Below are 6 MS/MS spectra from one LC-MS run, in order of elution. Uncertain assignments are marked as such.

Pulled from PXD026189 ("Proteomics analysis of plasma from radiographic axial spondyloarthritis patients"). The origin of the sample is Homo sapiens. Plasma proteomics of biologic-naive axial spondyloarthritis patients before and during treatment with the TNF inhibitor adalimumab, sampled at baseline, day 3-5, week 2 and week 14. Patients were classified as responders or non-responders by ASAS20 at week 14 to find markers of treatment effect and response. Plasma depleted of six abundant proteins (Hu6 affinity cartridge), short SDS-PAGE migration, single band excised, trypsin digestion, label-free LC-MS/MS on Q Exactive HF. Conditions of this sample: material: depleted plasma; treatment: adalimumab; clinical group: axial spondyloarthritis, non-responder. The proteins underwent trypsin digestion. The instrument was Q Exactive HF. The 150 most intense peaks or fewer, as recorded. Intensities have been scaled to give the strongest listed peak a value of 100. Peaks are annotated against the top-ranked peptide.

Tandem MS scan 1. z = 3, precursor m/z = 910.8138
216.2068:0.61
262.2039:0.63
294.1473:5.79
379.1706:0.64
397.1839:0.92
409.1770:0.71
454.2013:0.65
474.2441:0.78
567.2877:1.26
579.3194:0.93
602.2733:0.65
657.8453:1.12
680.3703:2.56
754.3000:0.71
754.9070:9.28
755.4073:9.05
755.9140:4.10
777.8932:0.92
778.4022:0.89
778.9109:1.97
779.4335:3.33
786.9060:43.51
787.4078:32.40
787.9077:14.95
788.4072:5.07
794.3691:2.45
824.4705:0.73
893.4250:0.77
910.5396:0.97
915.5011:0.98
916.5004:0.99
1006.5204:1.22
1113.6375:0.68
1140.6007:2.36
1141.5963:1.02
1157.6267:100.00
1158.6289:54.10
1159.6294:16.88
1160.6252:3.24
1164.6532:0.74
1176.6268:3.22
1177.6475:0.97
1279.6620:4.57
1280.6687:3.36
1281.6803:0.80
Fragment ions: -
Leading candidate: none found
Neutral mass: 2729.420 Da

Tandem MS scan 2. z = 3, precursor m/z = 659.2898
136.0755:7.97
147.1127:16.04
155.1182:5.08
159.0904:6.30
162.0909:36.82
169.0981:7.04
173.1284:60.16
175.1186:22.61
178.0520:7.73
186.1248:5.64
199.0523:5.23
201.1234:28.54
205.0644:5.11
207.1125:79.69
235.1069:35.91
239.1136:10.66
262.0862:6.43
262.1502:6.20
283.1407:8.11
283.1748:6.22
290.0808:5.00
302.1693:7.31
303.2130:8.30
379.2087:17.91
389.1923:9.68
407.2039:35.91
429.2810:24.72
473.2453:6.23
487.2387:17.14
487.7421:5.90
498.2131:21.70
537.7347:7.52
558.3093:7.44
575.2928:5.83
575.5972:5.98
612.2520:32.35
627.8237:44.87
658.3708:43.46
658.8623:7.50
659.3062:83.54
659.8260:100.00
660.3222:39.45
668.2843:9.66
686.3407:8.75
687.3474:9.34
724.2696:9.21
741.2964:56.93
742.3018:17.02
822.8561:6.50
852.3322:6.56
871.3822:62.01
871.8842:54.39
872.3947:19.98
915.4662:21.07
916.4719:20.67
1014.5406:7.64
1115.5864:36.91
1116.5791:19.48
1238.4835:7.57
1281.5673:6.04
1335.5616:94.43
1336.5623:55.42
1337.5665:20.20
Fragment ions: Imm-Y (136.0755); internal PA (169.0981); y1 (175.1186); a2 (207.1125); b2 (235.1069); internal TH (239.1136); internal PATH (407.2039); y3 (498.2131); y4 (612.2520); y11 2+ (668.2843); y5-NH3 (724.2696); y5 (741.2964); y5 13C (742.3018); y14 2+ (822.8561); y6 (852.3322); y15 2+ (871.3822); y15 2+ 13C (871.8842); y11 (1335.5616); y11 13C (1336.5623); y11 13C2 (1337.5665)
Leading candidate: FSPATHPSEGLE[Dehydrated]ENYC[Carbamidomethyl]R
How sure: 40%
Could also be: FSPATHPS[Dehydrated]EGLEENYC[Carbamidomethyl]R [25%]; FSPATHPSE[Dehydrated]GLEENYC[Carbamidomethyl]R [25%]
Protein match: Plasminogen (PLG, P00747)
Organism: Homo sapiens
Neutral mass: 1974.848 Da

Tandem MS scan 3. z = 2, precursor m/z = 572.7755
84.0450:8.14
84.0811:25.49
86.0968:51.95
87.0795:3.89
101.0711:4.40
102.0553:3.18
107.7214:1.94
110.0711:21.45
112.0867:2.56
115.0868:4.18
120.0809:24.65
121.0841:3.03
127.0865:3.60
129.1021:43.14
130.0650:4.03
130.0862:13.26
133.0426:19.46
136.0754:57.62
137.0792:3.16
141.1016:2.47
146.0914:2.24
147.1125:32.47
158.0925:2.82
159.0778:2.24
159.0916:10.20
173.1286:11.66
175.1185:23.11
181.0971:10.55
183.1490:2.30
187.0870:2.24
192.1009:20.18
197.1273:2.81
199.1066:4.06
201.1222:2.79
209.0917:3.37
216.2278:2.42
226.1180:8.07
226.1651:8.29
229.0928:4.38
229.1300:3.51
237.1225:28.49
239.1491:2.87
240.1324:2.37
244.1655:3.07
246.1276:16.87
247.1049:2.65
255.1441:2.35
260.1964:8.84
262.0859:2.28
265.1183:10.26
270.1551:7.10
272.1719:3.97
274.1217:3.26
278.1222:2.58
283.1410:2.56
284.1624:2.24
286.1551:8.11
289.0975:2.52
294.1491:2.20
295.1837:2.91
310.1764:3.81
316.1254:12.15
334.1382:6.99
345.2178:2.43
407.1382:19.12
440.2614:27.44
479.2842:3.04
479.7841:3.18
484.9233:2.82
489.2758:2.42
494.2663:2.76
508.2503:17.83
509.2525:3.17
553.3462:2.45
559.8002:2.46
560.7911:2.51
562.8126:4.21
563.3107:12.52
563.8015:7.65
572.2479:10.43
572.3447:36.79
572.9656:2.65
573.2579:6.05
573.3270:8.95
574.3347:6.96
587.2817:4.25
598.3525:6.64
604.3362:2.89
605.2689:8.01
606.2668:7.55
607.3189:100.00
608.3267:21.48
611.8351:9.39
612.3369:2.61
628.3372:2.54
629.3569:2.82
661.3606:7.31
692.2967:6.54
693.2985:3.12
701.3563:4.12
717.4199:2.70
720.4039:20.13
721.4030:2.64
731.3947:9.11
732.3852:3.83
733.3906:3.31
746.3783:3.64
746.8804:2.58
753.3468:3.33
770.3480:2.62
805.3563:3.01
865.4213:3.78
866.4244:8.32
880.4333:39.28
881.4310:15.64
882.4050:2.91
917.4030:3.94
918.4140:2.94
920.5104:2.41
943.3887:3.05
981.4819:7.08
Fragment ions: Imm-L/I (86.0968); Imm-R-NH3 (112.0867); Imm-C(cam) (133.0426); Imm-Y (136.0754); Imm-Y 13C (137.0792); y1-NH3 (158.0925); y1 (175.1185); a2 (237.1225); b2-H2O (247.1049); b2 (265.1183); internal LP[Oxidation]G (284.1624); internal P[Oxidation]GY (334.1382); b3-H2O (407.1382); y4 (494.2663); y5 (607.3189); y5 13C (608.3267); y6 (720.4039); y6 13C (721.4030); y7 (880.4333); y7 13C (881.4310); y8 (981.4819)
Leading candidate: YTC[Carbamidomethyl]LP[Oxidation]GYVR
How sure: 75%
Neutral mass: 1143.536 Da

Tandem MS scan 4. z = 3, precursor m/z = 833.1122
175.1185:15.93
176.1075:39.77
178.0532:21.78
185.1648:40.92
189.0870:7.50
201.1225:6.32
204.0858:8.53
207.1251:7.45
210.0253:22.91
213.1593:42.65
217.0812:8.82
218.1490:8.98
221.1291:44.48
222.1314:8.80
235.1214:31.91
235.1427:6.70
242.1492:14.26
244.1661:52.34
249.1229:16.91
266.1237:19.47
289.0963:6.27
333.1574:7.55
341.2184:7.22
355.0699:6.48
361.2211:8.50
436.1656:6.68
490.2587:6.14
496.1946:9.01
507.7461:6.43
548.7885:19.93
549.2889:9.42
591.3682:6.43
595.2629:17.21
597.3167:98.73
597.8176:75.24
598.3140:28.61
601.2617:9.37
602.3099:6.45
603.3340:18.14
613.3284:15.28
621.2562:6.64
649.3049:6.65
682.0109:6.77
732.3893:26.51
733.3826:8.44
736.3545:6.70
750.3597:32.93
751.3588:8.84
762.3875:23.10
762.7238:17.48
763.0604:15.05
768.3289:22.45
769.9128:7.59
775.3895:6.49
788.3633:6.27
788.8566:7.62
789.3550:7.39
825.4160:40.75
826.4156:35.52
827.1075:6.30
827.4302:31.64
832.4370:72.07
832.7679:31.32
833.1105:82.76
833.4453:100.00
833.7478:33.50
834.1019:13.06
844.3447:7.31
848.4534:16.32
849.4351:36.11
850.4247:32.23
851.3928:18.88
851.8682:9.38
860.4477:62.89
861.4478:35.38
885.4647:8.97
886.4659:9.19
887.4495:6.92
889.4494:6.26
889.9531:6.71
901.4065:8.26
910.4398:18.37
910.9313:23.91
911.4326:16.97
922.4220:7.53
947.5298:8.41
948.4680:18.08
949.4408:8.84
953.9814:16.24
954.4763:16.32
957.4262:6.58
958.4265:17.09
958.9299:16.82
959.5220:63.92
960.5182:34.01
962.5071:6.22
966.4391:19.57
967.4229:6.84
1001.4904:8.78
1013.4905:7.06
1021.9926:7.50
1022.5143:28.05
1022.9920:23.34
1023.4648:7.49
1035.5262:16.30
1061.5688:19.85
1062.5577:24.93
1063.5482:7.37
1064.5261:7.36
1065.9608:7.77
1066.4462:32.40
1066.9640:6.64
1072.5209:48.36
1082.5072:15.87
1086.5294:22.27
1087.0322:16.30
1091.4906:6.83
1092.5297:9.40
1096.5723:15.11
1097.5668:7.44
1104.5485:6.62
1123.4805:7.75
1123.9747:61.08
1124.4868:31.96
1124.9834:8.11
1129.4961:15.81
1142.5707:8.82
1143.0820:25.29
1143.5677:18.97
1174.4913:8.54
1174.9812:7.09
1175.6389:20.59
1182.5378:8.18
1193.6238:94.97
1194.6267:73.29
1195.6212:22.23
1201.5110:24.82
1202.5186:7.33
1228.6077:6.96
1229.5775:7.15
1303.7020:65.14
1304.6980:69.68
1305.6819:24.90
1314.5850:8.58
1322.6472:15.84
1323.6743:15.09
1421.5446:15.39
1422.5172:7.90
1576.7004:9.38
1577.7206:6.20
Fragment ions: y1 (175.1185); a2 (185.1648); b2 (213.1593); internal LGA (242.1492); internal GAH (266.1237); y3 (361.2211); y4 (490.2587); y9 2+ (548.7885); y9 2+ 13C (549.2889); b6 (591.3682); y10 2+ (597.3167); y10 2+ 13C (597.8176); y10 2+ 13C2 (598.3140); y5 (603.3340); y6 (732.3893); y20 3+ (762.3875); y20 3+ 13C (762.7238); y20 3+ 13C2 (763.0604); b14 2+ (769.9128); y14 2+ (825.4160); prec-H2O 3+ (827.1075); prec-NH3 3+ (827.4302); prec 3+ (833.1105); prec 3+ 13C (833.4453); b8 (848.4534); y7 (860.4477); y7 13C (861.4478); b9 (947.5298); y16 2+ (953.9814); y16 2+ 13C (954.4763); y8 (959.5220); y8 13C (960.5182); y17-H2O 2+ (1013.4905); y17 2+ (1022.5143); b10 (1062.5577); y19 2+ (1086.5294); y19 2+ 13C (1087.0322); y9 (1096.5723); y9 13C (1097.5668); y20 2+ (1143.0820); b11 (1175.6389); y10 (1193.6238); y10 13C (1194.6267); y10 13C2 (1195.6212); b12 (1304.6980); y11 (1322.6472)
Leading candidate: VILGAHQEVN[Deamidated]LEPHVQEIEVSR
How sure: 90%
Could also be: VILGAHQ[Deamidated]EVNLEPHVQEIEVSR [5%]
Elemental formula: C109H177N31O36
Protein match: Plasminogen (PLG, P00747)
Organism: Homo sapiens
Neutral mass: 2496.315 Da

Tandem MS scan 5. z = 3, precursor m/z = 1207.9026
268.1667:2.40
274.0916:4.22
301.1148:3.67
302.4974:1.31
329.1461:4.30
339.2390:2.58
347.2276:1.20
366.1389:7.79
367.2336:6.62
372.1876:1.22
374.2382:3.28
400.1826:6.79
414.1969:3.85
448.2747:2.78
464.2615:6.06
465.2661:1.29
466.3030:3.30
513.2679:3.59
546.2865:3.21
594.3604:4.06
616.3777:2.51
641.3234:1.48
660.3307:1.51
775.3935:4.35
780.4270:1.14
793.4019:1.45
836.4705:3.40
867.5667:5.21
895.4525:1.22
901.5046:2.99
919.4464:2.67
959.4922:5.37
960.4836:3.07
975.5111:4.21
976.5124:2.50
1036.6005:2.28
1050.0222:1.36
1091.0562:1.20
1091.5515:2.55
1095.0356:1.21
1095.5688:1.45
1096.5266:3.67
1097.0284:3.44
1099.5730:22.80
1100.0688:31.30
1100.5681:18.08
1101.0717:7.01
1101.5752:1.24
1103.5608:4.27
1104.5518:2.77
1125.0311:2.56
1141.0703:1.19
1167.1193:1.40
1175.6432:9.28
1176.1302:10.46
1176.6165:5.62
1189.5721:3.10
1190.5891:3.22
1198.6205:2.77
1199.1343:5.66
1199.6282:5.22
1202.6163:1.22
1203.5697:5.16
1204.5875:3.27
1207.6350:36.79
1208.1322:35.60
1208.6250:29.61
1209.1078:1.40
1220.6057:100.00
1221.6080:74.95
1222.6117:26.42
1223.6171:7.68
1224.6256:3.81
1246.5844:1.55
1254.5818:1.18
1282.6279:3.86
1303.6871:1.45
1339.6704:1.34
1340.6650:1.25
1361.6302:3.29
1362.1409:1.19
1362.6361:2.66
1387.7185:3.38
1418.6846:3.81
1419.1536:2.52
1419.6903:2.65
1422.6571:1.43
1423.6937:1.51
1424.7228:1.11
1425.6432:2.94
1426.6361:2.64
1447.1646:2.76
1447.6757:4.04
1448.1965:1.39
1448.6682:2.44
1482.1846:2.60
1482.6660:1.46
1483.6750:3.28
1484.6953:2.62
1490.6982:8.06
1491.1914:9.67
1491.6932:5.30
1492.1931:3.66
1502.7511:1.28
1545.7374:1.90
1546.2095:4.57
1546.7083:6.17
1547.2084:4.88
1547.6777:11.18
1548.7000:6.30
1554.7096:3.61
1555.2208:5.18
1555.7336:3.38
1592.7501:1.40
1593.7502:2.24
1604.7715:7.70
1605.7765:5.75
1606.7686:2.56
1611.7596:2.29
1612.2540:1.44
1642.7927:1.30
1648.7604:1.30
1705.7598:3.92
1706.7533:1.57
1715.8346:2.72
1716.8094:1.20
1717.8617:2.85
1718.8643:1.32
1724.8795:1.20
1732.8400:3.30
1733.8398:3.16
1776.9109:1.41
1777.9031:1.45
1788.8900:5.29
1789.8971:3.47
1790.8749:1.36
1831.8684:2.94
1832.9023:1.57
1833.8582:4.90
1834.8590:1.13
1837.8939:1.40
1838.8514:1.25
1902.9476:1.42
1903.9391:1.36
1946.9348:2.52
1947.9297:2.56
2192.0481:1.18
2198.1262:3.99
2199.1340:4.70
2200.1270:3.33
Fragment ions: b3 (329.1461); y3 (347.2276); a4 (372.1876); b4 (400.1826); y4 (448.2747); b5 (513.2679); b6 (641.3234); y8 (836.4705); y10 (1036.6005); y20 2+ (1096.5266); y20 2+ 13C (1097.0284); y22 2+ (1189.5721); y25 2+ (1361.6302); y25 2+ 13C (1362.1409); y25 2+ 13C2 (1362.6361); y13 (1387.7185); y26 2+ (1418.6846); y27 2+ (1447.1646); y27 2+ 13C (1447.6757); y28-NH3 2+ (1482.1846); y28 2+ (1490.6982); y28 2+ 13C (1491.1914); y28 2+ 13C2 (1491.6932); y28 2+ 13C3 (1492.1931); y14 (1502.7511); y29-H2O 2+ (1545.7374); y29-NH3 2+ (1546.2095); y29-NH3 2+ 13C (1546.7083); y29-NH3 2+ 13C2 (1547.2084); y29 2+ (1554.7096); y29 2+ 13C (1555.2208); y29 2+ 13C2 (1555.7336); y16 (1717.8617); y16 13C (1718.8643); y17 (1832.9023); y20 (2192.0481)
Leading candidate: VDNALQSGNSQESVTEQ[Deamidated]DSKDSTYSLSSTLTLSK picked at isotope +1
How sure: 90%
Elemental formula: C148H242N40O65
Neutral mass: 3620.686 Da (M+1 peak)

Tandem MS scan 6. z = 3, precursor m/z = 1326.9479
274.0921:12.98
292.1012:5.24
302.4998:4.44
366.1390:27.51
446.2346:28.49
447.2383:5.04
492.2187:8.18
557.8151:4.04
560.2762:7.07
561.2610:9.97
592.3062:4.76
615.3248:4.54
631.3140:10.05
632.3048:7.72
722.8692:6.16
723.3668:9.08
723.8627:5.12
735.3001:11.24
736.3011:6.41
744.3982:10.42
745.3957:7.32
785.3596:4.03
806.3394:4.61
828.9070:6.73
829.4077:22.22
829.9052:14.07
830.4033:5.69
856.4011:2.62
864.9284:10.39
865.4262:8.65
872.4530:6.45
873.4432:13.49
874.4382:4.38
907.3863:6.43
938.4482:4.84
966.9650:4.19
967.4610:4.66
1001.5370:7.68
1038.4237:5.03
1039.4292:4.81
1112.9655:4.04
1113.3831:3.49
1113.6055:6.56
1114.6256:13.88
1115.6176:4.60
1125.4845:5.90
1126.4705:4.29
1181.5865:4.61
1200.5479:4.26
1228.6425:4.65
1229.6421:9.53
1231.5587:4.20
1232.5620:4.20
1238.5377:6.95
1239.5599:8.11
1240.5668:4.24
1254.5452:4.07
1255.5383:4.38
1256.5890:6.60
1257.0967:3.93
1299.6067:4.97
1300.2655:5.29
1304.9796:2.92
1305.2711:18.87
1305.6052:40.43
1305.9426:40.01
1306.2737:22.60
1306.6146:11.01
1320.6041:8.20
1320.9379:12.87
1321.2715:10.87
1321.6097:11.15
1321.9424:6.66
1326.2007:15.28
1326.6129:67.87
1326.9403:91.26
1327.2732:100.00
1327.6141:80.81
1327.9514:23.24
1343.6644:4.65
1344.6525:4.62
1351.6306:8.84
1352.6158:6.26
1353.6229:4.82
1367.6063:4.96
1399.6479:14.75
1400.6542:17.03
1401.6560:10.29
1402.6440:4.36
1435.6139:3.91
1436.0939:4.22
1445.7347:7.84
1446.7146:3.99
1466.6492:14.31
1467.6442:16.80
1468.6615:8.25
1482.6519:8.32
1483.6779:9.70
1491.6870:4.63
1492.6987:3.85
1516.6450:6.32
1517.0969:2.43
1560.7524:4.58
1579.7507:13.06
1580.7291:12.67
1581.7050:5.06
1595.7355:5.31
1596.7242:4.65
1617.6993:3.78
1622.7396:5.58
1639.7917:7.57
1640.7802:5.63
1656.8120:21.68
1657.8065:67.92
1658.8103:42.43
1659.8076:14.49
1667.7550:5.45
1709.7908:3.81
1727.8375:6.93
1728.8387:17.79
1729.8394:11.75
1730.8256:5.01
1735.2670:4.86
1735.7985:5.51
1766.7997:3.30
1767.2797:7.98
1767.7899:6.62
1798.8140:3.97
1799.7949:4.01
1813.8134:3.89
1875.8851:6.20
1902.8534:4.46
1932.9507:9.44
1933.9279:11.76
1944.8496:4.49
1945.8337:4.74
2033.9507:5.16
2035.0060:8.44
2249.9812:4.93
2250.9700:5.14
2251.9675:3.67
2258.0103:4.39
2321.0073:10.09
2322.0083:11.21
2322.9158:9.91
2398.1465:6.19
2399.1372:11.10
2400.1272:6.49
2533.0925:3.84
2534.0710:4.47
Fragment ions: y4 (446.2346); y4 13C (447.2383); b4 (492.2187); y10 2+ (557.8151); y5 (560.2762); y11 2+ (615.3248); y6 (631.3140); y13 2+ (723.3668); y13 2+ 13C (723.8627); b6 (735.3001); b6 13C (736.3011); y7 (744.3982); y7 13C (745.3957); b7 (806.3394); y15 2+ (829.4077); y15 2+ 13C (829.9052); y15 2+ 13C2 (830.4033); y8-NH3 (856.4011); y16 2+ (864.9284); y16 2+ 13C (865.4262); y8 (873.4432); b8 (907.3863); y17 2+ (938.4482); y18 2+ (966.9650); y18 2+ 13C (967.4610); y9 (1001.5370); b9 (1038.4237); b9 13C (1039.4292); y10 (1114.6256); b10 (1125.4845); b22-H2O 2+ (1200.5479); y11 (1229.6421); b11 (1238.5377); y23 2+ (1256.5890); y23 2+ 13C (1257.0967); prec-CH4SO 3+ (1305.2711); prec-CH4SO 3+ 13C (1305.6052); prec-CH4SO 3+ 13C2 (1305.9426); prec-CH4SO 3+ 13C3 (1306.2737); prec-H2O 3+ (1320.6041); prec-H2O 3+ 13C (1320.9379); prec-H2O 3+ 13C2 (1321.2715); prec-H2O 3+ 13C3 (1321.6097); prec 3+ (1326.6129); prec 3+ 13C (1326.9403); prec 3+ 13C2 (1327.2732); prec 3+ 13C3 (1327.6141); b12 (1351.6306); y13 (1445.7347); b13 (1466.6492); b13 13C (1467.6442); y14 (1560.7524); b14 (1579.7507); b29 2+ (1617.6993); y15-H2O (1639.7917); y15 (1657.8065); y15 13C (1658.8103); y15 13C2 (1659.8076); b31 2+ (1709.7908); y16 (1728.8387); y16 13C (1729.8394); y32-NH3 2+ (1735.2670); b32 2+ (1766.7997); y17 (1875.8851); y18 (1932.9507); b17 (1944.8496); y19 (2033.9507); b20 (2249.9812); b20 13C (2250.9700); b20 13C2 (2251.9675); b21 (2321.0073); b21 13C (2322.0083); b23 (2533.0925)
Leading candidate: YRGDQDATMSILDISMM[Oxidation]TGFAPDTDDLKQ[Deamidated]LANGVDR picked at isotope +1
How sure: 90%
Elemental formula: C166H265N45O62S3
Protein match: Complement C3 (C3, P01024)
Organism: Homo sapiens
Neutral mass: 3977.822 Da (M+1 peak)